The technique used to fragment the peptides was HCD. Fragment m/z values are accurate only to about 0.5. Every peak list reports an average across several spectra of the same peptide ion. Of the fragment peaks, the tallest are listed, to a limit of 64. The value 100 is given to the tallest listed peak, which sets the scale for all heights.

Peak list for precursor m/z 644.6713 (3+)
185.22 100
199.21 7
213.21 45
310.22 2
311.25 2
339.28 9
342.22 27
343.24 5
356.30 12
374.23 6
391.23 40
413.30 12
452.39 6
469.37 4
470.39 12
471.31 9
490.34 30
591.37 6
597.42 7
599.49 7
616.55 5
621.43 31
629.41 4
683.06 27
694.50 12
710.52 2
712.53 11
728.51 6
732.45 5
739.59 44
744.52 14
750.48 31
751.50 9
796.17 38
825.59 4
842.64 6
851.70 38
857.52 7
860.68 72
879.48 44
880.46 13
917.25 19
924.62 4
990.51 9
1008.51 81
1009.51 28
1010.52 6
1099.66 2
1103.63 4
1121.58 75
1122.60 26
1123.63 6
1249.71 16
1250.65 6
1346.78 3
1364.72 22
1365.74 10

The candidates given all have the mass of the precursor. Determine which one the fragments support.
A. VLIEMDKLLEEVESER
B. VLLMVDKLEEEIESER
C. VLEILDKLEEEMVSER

Answer: C, VLEILDKLEEEMVSER.

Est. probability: 0.99
Ions assigned:
* 185.22 = a2
* 213.21 = b2
* 311.25 = y5++
* 342.22 = b3
* 374.23 = y3-NH3
* 391.23 = y3
* 490.34 = y4
* 616.55 = y10-H2O++
* 621.43 = y5
* 683.06 = y11++
* 732.45 = y6-H2O
* 739.59 = y12++
* 750.48 = y6
* 751.50 = y6 isotope
* 796.17 = y13++
* 851.70 = y14-H2O++
* 860.68 = y14++
* 879.48 = y7
* 880.46 = y7 isotope
* 917.25 = y15++
* 924.62 = b8
* 990.51 = y8-H2O
* 1008.51 = y8
* 1009.51 = y8 isotope
* 1103.63 = y9-H2O
* 1121.58 = y9
* 1122.60 = y9 isotope
* 1249.71 = y10
* 1250.65 = y10 isotope
* 1346.78 = y11-H2O
* 1364.72 = y11
* 1365.74 = y11 isotope